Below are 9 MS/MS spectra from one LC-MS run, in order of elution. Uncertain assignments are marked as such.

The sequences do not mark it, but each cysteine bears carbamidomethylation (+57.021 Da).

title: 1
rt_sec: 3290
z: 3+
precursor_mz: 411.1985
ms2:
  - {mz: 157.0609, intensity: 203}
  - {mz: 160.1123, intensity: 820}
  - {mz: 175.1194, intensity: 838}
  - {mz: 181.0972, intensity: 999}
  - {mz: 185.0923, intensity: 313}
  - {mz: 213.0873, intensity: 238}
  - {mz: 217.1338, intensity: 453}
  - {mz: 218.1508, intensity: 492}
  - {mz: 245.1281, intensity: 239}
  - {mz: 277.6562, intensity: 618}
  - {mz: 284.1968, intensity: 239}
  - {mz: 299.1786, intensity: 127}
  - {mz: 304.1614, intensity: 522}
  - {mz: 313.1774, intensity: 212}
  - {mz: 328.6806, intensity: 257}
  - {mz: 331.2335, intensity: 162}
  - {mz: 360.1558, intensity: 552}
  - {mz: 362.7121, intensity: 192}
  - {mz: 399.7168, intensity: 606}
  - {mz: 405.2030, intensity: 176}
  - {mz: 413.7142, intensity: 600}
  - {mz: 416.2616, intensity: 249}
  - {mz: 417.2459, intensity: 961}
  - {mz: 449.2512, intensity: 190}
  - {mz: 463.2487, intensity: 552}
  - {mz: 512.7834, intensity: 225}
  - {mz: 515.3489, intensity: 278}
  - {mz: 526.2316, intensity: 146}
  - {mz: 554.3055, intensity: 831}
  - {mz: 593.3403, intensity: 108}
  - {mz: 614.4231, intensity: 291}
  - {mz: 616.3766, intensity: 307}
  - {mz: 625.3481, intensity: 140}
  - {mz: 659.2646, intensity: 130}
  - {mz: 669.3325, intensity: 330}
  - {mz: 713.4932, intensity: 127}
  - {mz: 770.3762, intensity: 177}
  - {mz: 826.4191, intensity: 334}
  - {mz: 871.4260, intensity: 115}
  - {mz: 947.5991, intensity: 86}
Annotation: none
Call: no peptide assigned

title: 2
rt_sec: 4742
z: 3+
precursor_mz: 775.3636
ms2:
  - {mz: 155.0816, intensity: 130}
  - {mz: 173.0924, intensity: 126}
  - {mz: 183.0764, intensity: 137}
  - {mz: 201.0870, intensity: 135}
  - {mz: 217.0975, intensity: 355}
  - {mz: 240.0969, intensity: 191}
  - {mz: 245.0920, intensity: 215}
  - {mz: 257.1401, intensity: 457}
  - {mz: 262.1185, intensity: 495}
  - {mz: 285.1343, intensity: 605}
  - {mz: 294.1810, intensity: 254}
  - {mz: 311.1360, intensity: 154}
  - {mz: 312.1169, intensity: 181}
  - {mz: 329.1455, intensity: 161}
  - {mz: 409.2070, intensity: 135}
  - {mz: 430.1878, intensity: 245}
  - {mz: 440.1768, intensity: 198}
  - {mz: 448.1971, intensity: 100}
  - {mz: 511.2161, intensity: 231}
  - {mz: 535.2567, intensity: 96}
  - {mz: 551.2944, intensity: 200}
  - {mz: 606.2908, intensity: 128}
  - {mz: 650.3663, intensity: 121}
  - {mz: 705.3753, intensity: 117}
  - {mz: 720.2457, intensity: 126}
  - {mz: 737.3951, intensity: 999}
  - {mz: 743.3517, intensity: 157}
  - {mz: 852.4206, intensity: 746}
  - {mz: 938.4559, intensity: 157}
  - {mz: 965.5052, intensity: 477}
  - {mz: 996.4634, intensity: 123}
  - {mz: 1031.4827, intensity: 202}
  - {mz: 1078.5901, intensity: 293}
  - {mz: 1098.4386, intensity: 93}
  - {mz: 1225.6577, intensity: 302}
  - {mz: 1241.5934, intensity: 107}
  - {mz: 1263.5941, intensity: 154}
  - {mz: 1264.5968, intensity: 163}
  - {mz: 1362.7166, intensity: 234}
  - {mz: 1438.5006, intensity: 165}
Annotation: 551.2944 y5 | 650.3663 y6 +V | 737.3951 y7 +S | 996.4634 y18^2 | 262.1185 b2 +FN | 245.0920 b2-NH3 | 720.2457 b7-NH3
Call: FNADSDSSHH[Oxidation]FVLNSVGFATR [0.15] or FNADSDSSH[Oxidation]HFVLNSVGFATR [0.15]

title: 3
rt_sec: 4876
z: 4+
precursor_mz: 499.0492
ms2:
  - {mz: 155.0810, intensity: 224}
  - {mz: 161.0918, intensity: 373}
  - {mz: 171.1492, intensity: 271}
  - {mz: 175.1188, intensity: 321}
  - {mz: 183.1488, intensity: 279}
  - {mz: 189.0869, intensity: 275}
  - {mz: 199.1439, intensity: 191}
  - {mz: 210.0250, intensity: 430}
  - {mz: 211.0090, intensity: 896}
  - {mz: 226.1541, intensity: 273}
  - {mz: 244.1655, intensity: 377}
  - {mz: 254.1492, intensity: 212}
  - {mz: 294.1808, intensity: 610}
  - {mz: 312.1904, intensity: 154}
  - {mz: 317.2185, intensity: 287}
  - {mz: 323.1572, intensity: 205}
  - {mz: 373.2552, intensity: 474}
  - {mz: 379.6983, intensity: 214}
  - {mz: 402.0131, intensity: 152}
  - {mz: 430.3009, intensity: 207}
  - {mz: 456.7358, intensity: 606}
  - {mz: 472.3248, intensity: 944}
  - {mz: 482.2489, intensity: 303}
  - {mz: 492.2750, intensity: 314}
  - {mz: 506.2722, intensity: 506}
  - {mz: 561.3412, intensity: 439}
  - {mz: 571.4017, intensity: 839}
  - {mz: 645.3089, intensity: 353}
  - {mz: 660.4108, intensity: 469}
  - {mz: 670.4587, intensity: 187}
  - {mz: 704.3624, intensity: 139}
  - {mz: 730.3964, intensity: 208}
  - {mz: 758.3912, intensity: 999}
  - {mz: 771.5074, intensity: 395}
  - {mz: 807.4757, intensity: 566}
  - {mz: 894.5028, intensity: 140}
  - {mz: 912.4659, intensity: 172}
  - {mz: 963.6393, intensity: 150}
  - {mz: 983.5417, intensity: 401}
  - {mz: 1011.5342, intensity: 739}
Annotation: 175.1188 y1 +R | 373.2552 y3 +VV | 472.3248 y4 +V | 670.4587 y6 +VV | 771.5074 y7 +T | 482.2489 b4 | 645.3089 b5 +Y | 323.1572 b5^2 | 758.3912 b6 +I | 379.6983 b6^2 | 912.4659 b8 +PG | 456.7358 b8^2 | 1011.5342 b9 +V | 506.2722 b9^2 | 963.6393 y9-H2O | 730.3964 a6 | 983.5417 a9 | 155.0810 int. PG | 171.1492 int. VV-CO | 199.1439 int. VV | 254.1492 int. PGV | 294.1808 int. PLT-H2O | 312.1904 int. PLT
Call: TRSHYIPGVPLTVVVVVR isolated at M+1 [0.99]
Modified residues: none | Theoretical neutral mass: 1991.1680 Da | Matched intensity: 58% | Bond coverage: 10 of 17 | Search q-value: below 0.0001 | Order taken from the database: T1-H4, P7-G8, P10-L11

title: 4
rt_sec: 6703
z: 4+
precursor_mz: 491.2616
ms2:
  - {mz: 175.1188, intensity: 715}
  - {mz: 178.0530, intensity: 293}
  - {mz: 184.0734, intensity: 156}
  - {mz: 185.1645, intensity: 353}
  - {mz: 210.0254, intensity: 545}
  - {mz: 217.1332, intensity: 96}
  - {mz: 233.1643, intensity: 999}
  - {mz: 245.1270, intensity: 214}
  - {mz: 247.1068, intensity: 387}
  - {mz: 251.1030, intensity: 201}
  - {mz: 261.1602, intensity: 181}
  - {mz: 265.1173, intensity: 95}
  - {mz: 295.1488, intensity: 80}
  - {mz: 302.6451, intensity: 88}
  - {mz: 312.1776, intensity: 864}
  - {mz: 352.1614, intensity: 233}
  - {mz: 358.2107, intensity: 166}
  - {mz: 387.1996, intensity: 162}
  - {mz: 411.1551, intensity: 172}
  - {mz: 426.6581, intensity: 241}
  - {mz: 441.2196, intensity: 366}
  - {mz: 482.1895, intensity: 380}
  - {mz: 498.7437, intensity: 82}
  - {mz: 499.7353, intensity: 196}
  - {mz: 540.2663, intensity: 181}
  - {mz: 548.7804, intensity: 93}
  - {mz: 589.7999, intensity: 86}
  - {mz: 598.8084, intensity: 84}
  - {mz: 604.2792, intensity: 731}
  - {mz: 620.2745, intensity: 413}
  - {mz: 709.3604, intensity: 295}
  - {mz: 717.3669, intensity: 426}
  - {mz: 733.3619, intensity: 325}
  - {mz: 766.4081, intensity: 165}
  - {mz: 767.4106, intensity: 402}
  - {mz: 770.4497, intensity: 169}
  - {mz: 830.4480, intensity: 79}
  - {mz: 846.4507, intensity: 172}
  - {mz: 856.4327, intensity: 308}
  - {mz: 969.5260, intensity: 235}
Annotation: none
Call: no reliable match

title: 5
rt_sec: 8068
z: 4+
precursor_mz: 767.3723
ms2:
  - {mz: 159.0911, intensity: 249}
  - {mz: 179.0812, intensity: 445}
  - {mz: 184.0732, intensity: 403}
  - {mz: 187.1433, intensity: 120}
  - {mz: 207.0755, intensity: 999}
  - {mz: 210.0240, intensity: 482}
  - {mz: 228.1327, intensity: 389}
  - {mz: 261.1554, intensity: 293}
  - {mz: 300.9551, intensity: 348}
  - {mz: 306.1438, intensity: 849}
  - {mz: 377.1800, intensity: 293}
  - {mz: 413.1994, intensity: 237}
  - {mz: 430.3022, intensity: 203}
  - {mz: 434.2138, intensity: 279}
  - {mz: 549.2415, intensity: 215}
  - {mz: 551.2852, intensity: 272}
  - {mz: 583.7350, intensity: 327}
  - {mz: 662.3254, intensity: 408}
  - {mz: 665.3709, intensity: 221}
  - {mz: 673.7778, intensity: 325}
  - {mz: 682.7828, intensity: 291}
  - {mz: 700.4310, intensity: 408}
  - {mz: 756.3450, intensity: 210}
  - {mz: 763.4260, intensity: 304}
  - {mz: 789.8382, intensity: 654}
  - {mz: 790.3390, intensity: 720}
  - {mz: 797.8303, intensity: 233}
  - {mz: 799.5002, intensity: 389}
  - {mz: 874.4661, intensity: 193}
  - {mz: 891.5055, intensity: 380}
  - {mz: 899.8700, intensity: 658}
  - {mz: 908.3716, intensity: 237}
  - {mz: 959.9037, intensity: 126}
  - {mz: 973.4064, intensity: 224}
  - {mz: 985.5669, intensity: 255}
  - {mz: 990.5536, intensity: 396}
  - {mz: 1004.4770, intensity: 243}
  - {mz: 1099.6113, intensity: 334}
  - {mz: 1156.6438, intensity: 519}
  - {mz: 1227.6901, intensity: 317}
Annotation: 551.2852 y5 | 763.4260 y7 +VI | 891.5055 y8 +Q | 990.5536 y9 +V | 756.3450 b6 | 583.7350 b9^2 +CYS | 797.8303 b13^2 | 874.4661 y8-NH3
Call: DRFEHACYSP[Oxidation]TVDYGFIVQVISMSVK isolated at M+2 [0.45] or DRFEHACYSPTVDYGFIVQVISM[Oxidation]SVK isolated at M+2 [0.10]

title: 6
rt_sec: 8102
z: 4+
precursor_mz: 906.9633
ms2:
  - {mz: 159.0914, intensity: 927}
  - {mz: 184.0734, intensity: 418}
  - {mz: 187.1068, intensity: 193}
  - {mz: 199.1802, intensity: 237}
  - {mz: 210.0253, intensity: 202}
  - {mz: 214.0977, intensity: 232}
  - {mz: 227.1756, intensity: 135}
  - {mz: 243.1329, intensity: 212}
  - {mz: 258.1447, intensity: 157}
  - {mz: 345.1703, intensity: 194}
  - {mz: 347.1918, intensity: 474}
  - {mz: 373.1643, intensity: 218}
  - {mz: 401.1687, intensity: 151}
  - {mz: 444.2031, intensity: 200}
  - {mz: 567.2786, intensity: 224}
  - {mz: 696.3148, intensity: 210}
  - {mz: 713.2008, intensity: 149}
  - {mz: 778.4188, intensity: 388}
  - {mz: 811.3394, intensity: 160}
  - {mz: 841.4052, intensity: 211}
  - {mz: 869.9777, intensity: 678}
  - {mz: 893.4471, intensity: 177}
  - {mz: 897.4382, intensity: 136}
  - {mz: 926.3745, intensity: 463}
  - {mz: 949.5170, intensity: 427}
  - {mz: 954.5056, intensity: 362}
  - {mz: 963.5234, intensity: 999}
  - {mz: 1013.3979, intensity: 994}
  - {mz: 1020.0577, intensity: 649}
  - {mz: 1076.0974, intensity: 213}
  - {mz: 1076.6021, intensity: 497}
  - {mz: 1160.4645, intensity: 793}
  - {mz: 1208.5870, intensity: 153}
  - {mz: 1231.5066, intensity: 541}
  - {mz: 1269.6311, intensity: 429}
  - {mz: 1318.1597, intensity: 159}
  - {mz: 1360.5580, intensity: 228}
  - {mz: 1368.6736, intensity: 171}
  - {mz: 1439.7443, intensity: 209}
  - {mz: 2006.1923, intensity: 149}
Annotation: 347.1918 y3 +AEK | 567.2786 y5 +GY | 696.3148 y6 +E | 811.3394 y7 +D | 926.3745 y8 +D | 1013.3979 y9 +S | 1160.4645 y10 +F | 1231.5066 y11 +A | 1360.5580 y12 +E | 963.5234 b17^2 | 1020.0577 b18^2 +I | 1076.6021 b19^2 +L | 258.1447 y2-H2O | 841.4052 y15-H2O^2 | 954.5056 b17-H2O^2 | 199.1802 int. IL-CO | 227.1756 int. IL | 243.1329 int. IE | 159.0914 W immonium
Call: LVKPLPADKFN[Ammonia-loss]TVFGEWILIEAFSDDEGYAEK [0.30]

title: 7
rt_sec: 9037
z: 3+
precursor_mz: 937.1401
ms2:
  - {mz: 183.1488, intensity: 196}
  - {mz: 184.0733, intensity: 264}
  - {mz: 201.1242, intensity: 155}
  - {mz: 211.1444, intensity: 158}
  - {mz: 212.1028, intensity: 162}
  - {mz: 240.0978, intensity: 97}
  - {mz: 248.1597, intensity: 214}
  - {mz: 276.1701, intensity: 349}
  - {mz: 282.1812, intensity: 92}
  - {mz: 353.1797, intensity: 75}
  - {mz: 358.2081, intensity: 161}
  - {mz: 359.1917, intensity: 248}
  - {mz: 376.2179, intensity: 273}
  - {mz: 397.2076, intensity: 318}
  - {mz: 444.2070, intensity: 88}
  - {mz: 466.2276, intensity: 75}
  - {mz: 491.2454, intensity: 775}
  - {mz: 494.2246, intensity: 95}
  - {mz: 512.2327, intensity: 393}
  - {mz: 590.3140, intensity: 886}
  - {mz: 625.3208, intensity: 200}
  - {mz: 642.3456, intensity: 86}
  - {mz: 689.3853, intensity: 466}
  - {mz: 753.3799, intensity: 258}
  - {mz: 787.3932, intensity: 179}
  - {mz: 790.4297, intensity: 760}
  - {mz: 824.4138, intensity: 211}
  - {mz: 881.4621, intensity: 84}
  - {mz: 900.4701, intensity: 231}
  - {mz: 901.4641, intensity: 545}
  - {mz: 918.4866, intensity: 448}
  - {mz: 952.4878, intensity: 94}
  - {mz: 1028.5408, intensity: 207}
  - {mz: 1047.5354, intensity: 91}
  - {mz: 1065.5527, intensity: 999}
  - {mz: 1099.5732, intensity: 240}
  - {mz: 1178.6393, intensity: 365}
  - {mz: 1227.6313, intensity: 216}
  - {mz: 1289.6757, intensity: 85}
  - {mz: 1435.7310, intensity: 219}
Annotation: 248.1597 y2 +TK | 376.2179 y3 +Q | 491.2454 y4 +D | 590.3140 y5 +V | 689.3853 y6 +V | 790.4297 y7 +T | 918.4866 y8 +Q | 1065.5527 y9 +F | 1178.6393 y10 +L | 1435.7310 y12 +EQ | 276.1701 b2 +FK | 787.3932 b7 | 900.4701 b8 +L | 1028.5408 b9 +Q | 1099.5732 b10 +A | 1227.6313 b11 +Q | 358.2081 y3-H2O | 359.1917 y3-NH3 | 901.4641 y8-NH3 | 1047.5354 y9-H2O | 1289.6757 y11-NH3 | 183.1488 int. PL-CO | 201.1242 int. TV | 211.1444 int. PL | 282.1812 int. PLA | 397.2076 int. PLAD | 444.2070 int. VDQT | 512.2327 int. PLADD | 625.3208 int. PLADDL
Call: FKPLADDLQAQM[Oxidation]EQLFQTVVDQTK [0.99]
Modified residues: oxidation on M12 | Theoretical neutral mass: 2808.4004 Da | Matched intensity: 86% | Bond coverage: 16 of 23 | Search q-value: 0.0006 | Order taken from the database: F1-K2, P3-D7, E13-Q14, T23-K24

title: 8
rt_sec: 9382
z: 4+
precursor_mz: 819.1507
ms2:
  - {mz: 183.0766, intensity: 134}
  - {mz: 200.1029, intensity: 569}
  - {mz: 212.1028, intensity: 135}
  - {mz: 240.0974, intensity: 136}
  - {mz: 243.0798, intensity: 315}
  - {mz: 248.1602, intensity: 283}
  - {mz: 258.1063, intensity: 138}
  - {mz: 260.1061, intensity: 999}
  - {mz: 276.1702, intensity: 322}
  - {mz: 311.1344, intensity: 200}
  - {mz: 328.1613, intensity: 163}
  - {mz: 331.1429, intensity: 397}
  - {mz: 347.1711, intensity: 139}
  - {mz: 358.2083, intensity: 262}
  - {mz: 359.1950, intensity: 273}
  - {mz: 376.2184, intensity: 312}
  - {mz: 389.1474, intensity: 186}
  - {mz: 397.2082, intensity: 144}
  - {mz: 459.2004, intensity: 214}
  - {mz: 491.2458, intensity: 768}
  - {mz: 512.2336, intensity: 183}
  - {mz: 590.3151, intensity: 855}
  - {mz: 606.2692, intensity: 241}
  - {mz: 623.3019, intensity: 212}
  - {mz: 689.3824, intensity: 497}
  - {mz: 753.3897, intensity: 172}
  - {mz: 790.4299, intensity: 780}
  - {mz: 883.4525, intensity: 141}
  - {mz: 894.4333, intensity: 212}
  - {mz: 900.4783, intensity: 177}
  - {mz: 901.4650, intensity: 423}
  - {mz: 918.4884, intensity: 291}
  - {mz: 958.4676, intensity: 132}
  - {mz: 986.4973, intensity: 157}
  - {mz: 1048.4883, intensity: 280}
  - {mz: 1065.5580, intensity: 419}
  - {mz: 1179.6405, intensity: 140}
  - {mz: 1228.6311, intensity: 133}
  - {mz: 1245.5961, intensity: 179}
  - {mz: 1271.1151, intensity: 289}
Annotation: 248.1602 y2 +TK | 376.2184 y3 +Q | 491.2458 y4 +D | 590.3151 y5 +V | 689.3824 y6 +V | 790.4299 y7 +T | 918.4884 y8 +Q | 1065.5580 y9 +F | 894.4333 y15^2 | 958.4676 y16^2 +Q | 260.1061 b2 +MQ | 331.1429 b3 +A | 459.2004 b4 +Q | 606.2692 b5 +F | 1245.5961 b11 | 623.3019 b11^2 | 1048.4883 b18^2 | 358.2083 y3-H2O | 359.1950 y3-NH3 | 900.4783 y8-H2O | 901.4650 y8-NH3 | 243.0798 b2-NH3 | 200.1029 int. QA | 276.1702 int. FK | 328.1613 int. QAQ | 347.1711 int. AQF | 397.2082 int. PLAD | 512.2336 int. PLADD
Call: MQAQFKPLADDLQAQMEQLFQTVVDQTK, carrying a sodium ion in place of a proton (+21.982 Da) at an undetermined site [0.90]

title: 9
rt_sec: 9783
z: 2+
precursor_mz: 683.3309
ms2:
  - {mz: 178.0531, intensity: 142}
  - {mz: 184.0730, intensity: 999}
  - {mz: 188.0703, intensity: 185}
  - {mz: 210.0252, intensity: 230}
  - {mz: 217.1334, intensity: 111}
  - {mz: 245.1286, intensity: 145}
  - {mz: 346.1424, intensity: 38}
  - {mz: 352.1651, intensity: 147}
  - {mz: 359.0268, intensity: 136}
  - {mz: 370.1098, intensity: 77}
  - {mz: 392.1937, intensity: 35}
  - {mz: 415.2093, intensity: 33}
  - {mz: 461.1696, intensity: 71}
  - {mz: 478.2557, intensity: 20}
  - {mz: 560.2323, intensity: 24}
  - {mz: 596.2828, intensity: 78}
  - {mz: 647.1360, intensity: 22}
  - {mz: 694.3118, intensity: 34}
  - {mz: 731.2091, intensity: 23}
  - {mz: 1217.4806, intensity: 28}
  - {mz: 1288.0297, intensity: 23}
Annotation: 352.1651 y2 +FW | 596.2828 y4 +PF | 346.1424 b3 +MDV | 461.1696 b4 +D | 560.2323 b5 +V
Call: MDVDVPLPFFW [0.90]
Modified residues: none | Theoretical neutral mass: 1364.6475 Da | Matched intensity: 14% | Bond coverage: 5 of 10 | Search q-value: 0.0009 | Order taken from the database: M1-V3, P6-L7, P8-F9, F10-W11

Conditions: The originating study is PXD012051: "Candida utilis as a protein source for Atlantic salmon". Sample: Salmo salar. The sample: material: blood plasma. The proteins had been digested by trypsin. The instrument in this experiment was Q Exactive.